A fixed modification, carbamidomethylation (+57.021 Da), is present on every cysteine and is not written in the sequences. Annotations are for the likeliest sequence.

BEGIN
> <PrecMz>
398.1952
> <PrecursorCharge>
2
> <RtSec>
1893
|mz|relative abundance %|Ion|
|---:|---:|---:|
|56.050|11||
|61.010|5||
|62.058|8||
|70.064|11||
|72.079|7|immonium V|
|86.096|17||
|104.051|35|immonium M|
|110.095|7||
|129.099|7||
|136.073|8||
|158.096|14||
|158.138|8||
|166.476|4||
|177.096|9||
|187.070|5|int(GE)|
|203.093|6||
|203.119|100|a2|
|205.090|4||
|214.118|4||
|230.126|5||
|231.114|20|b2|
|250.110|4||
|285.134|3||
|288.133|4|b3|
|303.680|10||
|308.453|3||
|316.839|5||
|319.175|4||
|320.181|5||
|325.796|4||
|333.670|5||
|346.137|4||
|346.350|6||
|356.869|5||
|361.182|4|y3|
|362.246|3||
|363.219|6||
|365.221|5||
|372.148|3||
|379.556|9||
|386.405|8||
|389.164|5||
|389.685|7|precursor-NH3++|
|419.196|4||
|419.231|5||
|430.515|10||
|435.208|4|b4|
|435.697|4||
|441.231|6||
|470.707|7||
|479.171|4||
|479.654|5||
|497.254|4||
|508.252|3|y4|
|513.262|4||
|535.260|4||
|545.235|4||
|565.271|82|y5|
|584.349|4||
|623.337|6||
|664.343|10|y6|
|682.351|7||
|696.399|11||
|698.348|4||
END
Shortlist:
1) MVGFGER (prob. 80%)

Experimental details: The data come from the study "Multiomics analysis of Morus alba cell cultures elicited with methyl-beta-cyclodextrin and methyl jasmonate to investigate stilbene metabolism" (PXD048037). Sample species: Morus alba. The sample: material: suspension culture cells; extract: total protein, phenol extraction, tryptic digest. The peptides result from digestion with trypsin. Setup: 6550 iFunnel Q-TOF LC/MS, CID.